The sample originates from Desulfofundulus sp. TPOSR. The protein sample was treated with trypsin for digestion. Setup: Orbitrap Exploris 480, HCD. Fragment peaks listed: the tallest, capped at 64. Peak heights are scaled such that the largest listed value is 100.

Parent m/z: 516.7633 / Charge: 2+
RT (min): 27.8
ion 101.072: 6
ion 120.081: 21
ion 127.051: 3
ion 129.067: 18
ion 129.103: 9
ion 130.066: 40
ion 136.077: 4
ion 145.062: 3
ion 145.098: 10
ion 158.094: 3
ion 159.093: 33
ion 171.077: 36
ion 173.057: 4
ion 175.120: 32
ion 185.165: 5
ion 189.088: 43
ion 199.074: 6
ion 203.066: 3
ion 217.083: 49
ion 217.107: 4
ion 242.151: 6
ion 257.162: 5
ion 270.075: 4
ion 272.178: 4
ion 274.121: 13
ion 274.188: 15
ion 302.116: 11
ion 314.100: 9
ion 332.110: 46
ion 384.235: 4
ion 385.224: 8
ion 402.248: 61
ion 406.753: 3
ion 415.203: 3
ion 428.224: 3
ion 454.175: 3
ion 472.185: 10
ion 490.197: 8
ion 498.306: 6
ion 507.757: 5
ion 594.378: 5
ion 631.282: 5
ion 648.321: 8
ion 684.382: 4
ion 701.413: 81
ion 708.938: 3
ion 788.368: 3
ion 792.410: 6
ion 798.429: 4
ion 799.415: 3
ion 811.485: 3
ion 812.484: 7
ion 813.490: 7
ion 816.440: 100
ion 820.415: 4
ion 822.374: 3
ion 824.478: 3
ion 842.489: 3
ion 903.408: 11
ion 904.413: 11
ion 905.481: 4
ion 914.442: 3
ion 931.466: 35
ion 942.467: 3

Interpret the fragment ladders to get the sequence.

The precursor, m/z 516.7633 with charge state 2+, has neutral mass 1031.512 Da.

The y-ion series, read from the C-terminus, with a start of 19.018 (water plus a proton):
y1 175.120: +156.102 = R
y2 274.188: +99.068 = V
y3 402.248: +128.060 = Q
y5 701.413: +299.165 = maybe L/I + W; order not shown
y6 816.440: +115.027 = D
y7 931.466: +115.026 = D
Taking the last y ion from MH+ leaves 101.05 = T

b ions, from the N-terminus, starting at a proton (1.007):
b2 217.083: +216.076 = maybe C + L/I, or D + T, or E + S; order not shown
b3 332.110: +115.027 = D

These steps get as far as TDD<gap 299.165>QVR, leaving the gaps open.

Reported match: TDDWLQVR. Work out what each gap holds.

Gap 299.165 -> WL (299.163)
The peptide's calculated mass is 1031.504 Da.

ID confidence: secure, 99%
Identified fragments: [(816.440, "y6"), (701.413, "y5"), (402.248, "y3"), (217.083, "b2"), (332.110, "b3"), (189.088, "a2"), (931.466, "y7"), (159.093, "immonium W"), (175.120, "y1"), (274.188, "y2"), (274.121, "internal DW-28"), (302.116, "internal DW"), (314.100, "b3-18"), (385.224, "y3-17"), (101.072, "immonium Q"), (498.306, "y4-17"), (242.151, "internal LQ"), (199.074, "b2-18"), (507.757, "parent-18^2"), (257.162, "y2-17"), (798.429, "y6-18"), (684.382, "y5-17"), (384.235, "y3-18"), (914.442, "y7-17"), (799.415, "y6-17"), (415.203, "internal DWL"), (158.094, "y1-17")]